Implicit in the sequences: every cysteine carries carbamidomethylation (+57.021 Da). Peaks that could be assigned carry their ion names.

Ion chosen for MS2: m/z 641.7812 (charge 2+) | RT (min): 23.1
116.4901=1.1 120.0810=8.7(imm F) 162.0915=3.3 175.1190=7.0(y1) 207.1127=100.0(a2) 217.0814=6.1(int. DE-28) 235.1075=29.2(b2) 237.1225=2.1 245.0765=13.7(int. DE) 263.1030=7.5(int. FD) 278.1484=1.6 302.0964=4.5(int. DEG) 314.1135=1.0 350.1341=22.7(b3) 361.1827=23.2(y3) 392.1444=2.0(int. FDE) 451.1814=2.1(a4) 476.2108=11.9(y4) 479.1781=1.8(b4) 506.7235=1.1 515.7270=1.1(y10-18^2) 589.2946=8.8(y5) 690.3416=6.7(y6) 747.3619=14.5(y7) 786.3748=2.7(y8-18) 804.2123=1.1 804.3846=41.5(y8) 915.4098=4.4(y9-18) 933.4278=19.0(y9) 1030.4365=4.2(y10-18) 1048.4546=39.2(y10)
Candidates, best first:
1) SFDEGGTIDGER, probability 0.99
Formula: C52H79N15O23 | Monoisotopic mass: 1281.5473 Da | Precursor error: +0.4 ppm | Backbone bonds with an ion: 9 of 11 | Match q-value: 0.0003 | Protein's organism: Psylliodes chrysocephalus | Residues the ladder does not order: S1-F2, G10-E11

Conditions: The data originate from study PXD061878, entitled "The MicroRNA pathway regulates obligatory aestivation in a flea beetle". Sample: Psylliodes chrysocephalus. Sample conditions: material: whole body, adult females (pool of 4). Protein cleavage by trypsin. Precursors were fragmented using HCD; instrument: Q Exactive.